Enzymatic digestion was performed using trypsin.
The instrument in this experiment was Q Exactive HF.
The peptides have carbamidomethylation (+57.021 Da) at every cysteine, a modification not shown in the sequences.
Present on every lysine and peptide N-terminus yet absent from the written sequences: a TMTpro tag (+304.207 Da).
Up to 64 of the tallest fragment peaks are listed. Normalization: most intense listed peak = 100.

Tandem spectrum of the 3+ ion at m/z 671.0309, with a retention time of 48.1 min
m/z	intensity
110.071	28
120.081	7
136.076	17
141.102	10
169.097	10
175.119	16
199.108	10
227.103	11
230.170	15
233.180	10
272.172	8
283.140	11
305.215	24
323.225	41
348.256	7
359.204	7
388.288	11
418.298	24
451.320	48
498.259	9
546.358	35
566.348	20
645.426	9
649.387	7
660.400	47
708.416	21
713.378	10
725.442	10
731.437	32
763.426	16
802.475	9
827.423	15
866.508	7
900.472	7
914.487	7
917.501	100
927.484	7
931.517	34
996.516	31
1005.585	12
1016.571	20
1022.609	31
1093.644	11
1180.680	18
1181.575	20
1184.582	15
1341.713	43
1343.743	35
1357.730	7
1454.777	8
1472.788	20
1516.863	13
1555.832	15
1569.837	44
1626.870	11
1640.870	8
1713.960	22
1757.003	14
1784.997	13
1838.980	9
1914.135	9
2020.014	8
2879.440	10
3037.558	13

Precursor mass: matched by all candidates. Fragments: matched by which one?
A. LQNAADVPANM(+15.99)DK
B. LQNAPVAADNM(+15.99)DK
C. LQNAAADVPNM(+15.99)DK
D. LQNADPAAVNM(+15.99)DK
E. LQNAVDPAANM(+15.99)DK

It is A, LQNAADVPANM(+15.99)DK.

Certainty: 99%
Peak identities:
y1	451.320
y2	566.348
y3	713.378
y4	827.423
y6++	498.259
b1	418.298
b2	546.358
b3	660.400
b4	731.437
b5	802.475
b6	917.501
b7	1016.571
y3-CH4SO	649.387
y4-CH4SO	763.426
y6-CH4SO	931.517
b6-NH3	900.472
int PAN	283.140
cleaved tag	305.215